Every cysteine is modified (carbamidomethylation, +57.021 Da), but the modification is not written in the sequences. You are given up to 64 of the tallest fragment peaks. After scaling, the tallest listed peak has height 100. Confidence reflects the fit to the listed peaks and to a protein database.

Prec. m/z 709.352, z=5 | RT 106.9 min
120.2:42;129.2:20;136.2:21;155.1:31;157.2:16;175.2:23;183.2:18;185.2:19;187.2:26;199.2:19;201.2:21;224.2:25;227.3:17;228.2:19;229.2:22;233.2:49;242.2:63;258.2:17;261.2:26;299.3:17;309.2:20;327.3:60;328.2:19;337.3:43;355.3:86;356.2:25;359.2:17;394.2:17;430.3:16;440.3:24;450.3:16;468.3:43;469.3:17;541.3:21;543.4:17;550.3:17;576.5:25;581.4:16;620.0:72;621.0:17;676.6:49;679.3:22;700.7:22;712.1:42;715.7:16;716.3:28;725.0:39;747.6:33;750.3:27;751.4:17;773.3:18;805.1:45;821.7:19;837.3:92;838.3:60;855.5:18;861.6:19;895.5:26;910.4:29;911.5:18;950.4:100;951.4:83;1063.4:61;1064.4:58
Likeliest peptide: IFPSNIEFSGREDESILDAALSAGIHLEHSCK (confidence 90%)
Elemental formula: C154H240N42O52S
Cleavages seen: 10 of 31
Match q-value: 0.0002
Neutral mass: 3541.724 Da
Residues the ladder does not order: I1-F2, P3-I16, D18-A19, A23-I25, L27-H29, S30-K32
Fragment matches:
120.2	Imm-F
129.2	y1-H2O
233.2	a2
261.2	b2
394.2	y3
576.5	y10 2+
620.0	y11 2+
676.6	y12 2+
712.1	y13 2+
773.3	y6
805.1	y15 2+
861.6	y16 2+
910.4	y7

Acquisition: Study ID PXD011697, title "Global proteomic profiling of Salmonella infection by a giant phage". Sample organism: Salmonella phage SPN3US. Recorded for this sample: material: cells; medium: M9CA medium with glucose. Protein cleavage by trypsin. Mass spectrometer: Orbitrap Fusion Lumos. Fragment tolerance: 0.5 m/z.